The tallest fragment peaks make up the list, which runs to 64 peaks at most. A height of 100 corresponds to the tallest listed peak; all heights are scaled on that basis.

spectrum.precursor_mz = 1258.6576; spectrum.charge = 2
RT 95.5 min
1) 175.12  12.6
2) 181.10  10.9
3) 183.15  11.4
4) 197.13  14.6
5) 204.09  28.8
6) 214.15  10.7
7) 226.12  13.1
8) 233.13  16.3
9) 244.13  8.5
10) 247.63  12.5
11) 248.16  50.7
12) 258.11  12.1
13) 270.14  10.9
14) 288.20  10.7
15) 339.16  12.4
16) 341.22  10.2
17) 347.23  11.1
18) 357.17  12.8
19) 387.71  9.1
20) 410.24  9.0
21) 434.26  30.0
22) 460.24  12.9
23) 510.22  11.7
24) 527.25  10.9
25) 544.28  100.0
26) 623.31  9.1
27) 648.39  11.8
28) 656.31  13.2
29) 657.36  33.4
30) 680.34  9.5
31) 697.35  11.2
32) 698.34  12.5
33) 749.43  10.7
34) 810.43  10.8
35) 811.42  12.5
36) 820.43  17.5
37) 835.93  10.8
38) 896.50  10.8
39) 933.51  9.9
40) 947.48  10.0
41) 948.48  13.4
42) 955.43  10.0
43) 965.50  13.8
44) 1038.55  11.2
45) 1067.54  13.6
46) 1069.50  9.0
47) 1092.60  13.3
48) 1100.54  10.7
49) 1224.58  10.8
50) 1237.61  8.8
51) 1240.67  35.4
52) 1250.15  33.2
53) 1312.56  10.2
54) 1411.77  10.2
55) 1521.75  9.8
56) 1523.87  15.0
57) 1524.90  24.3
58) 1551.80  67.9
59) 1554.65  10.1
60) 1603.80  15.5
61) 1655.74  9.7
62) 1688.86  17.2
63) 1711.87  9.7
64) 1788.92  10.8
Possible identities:
#1 QLDSTIGIHPVC[+57.0215]AEVFTTLSVTK [0.90]
Formula: C111H182N28O36S
Theoretical neutral mass: 2515.2992 Da
Matched intensity: 37%
Backbone bonds with an ion: 9 of 22
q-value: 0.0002
Protein: Thioredoxin reductase 1, cytoplasmic (TXNRD1, Q16881)
Measured neutral mass: 2515.301 Da
Ions assigned: 214.15 -> a2+, 248.16 -> y2+, 339.16 -> b3-H2O+, 347.23 -> y3+, 357.17 -> b3+, 434.26 -> y4+, 527.25 -> b5-H2O+, 648.39 -> y6+, 656.31 -> PVC[+57.0215]AEV internal, 697.35 -> b7-H2O+, 749.43 -> y7+, 810.43 -> b8-H2O+, 811.42 -> b8-NH3+, 835.93 -> y15-H2O++, 896.50 -> y8+, 947.48 -> b9-H2O+, 948.48 -> b9-NH3+, 965.50 -> b9+, 1250.15 -> precursor-NH3++, 1551.80 -> y14+, 1688.86 -> y15+

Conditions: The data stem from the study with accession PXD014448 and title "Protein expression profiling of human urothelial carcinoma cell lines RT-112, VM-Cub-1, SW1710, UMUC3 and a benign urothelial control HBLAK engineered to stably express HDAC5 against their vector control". Sample: Homo sapiens. Sample details: strain: UM-UC-3; material: cultured cells; genotype: empty vector control; health: urothelial carcinoma; medium: DMEM GlutaMAX with 10% fetal calf serum. Digested with trypsin. Fragmentation: HCD; instrument: Q Exactive.